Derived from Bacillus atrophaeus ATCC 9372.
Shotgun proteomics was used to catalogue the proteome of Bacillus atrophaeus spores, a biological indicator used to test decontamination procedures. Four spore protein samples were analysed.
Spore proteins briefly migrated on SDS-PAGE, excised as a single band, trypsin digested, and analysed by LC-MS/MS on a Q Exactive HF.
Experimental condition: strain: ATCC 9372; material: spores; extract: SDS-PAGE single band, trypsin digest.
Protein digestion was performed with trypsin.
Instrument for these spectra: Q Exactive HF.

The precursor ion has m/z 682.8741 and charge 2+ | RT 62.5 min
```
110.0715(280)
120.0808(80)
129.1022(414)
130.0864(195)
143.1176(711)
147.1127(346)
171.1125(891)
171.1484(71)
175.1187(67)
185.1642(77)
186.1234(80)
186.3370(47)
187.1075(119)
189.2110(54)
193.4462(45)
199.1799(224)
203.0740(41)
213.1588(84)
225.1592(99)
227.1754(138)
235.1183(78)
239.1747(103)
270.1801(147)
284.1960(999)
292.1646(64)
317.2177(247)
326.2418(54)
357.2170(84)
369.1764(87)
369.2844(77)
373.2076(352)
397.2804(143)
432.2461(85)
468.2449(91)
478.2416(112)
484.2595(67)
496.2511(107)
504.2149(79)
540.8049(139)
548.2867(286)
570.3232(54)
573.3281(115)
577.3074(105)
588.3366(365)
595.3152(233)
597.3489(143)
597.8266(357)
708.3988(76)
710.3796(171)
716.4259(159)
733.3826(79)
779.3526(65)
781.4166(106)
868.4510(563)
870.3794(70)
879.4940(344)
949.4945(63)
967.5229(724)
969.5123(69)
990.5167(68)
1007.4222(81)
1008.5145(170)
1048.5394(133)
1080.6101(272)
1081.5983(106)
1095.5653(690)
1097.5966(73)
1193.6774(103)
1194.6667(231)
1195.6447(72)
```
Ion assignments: 129.1022 is y1-H2O | 130.0864 is y1-NH3 | 143.1176 is a2 | 147.1127 is y1 | 171.1125 is b2 | 185.1642 is internal-LV-CO | 186.1234 is internal-KG | 187.1075 is internal-VS | 213.1588 is internal-LV | 270.1801 is b3 | 292.1646 is internal-YK | 317.2177 is y3 | 357.2170 is b4 | 432.2461 is y4 | 468.2449 is b5-H2O | 496.2511 is y9-NH3(2+) | 548.2867 is y10(2+) | 570.3232 is y6-H2O | 588.3366 is y6 | 597.8266 is y11(2+) | 716.4259 is y7 | 879.4940 is y8 | 990.5167 is y9-H2O | 1048.5394 is b10 | 1095.5653 is y10
Best match: GLVSEYKGVDGLK
Assignment confidence: 0.99
Mods: none; Monoisotopic mass: 1363.7347 Da; Precursor error: -0.8 ppm; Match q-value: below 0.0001; From protein: serine-type D-Ala-D-Ala carboxypeptidase (BATR1942_18660, A0ABM5M3G3); Protein's organism: Bacillus atrophaeus; Observed mass: 1363.734 Da; Stretches of unproven order: G1-L2, G8-V9, G11-L12
Likely interfering peptide: AVLIVSAHSLPEK/2 at m/z 682.40, with 284.1960 is b3 | 373.2076 is y3 | 397.2804 is b4 | 573.3281 is y5 | 710.3796 is y6 | 781.4166 is y7 | 868.4510 is y8 | 967.5229 is y9 | 1080.6101 is y10